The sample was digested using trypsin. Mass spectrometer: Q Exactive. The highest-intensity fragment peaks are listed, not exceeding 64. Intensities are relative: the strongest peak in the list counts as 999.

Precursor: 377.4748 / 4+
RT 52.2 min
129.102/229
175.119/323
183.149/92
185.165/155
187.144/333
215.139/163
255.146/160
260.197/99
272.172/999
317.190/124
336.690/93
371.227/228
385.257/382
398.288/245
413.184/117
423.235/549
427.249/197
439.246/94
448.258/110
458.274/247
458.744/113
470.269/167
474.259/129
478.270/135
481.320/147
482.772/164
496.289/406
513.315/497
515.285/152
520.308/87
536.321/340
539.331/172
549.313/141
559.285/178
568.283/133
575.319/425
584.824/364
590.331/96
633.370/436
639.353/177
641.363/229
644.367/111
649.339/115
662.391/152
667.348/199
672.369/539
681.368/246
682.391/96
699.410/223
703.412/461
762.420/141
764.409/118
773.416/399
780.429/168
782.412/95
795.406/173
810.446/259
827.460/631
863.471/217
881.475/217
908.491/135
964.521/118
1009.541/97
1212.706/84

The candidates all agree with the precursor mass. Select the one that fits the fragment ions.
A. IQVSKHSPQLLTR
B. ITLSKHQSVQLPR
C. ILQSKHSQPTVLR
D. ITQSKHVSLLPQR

The answer is B, ITLSKHQSVQLPR. Count the b and y ions that match: 4 for A, 11 for B, 1 for C and 6 for D.

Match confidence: very high
Interpreted peaks: 272.172 = y2, 827.460 = y7, 513.315 = y4, 496.289 = y4-NH3, 385.257 = y3, 187.144 = a2, 175.119 = y1, 810.446 = y7-NH3, 699.410 = y6, 482.772 = y8++, 215.139 = b2, 255.146 = y2-NH3, 662.391 = b6-H2O, 474.259 = y8-NH3++, 964.521 = y8, 448.258 = b8++, 590.331 = y10++, 682.391 = y6-NH3, 439.246 = b8-H2O++